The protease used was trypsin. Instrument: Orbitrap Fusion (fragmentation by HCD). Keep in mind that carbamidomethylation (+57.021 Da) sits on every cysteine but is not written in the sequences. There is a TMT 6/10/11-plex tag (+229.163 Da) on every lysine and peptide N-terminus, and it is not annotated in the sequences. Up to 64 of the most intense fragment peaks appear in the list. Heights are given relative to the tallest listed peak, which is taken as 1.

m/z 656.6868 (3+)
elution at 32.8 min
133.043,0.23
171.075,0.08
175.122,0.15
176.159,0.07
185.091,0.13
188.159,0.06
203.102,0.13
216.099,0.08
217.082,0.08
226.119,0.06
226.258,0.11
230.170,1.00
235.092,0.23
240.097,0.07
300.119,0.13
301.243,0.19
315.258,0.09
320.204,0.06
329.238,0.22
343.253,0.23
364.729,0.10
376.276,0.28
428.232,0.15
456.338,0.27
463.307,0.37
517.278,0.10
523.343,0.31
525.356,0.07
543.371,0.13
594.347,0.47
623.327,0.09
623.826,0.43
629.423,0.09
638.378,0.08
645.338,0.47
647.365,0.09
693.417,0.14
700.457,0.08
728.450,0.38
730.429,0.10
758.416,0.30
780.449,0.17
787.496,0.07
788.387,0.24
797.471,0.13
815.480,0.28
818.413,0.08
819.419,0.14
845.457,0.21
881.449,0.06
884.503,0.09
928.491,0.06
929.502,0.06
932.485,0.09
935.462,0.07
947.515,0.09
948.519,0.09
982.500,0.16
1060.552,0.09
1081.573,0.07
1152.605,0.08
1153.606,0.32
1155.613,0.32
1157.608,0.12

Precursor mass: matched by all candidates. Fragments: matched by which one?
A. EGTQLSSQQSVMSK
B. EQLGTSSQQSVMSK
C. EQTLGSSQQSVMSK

A

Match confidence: almost certain
Fragment assignments:
| m/z | ion |
|---|---|
| 376.276 | y1 |
| 463.307 | y2 |
| 594.347 | y3 |
| 693.417 | y4 |
| 780.449 | y5 |
| 517.278 | b3 |
| 645.338 | b4 |
| 758.416 | b5 |
| 845.457 | b6 |
| 932.485 | b7 |
| 1060.552 | b8 |
| 730.429 | a5 |
| 230.170 | intact tag |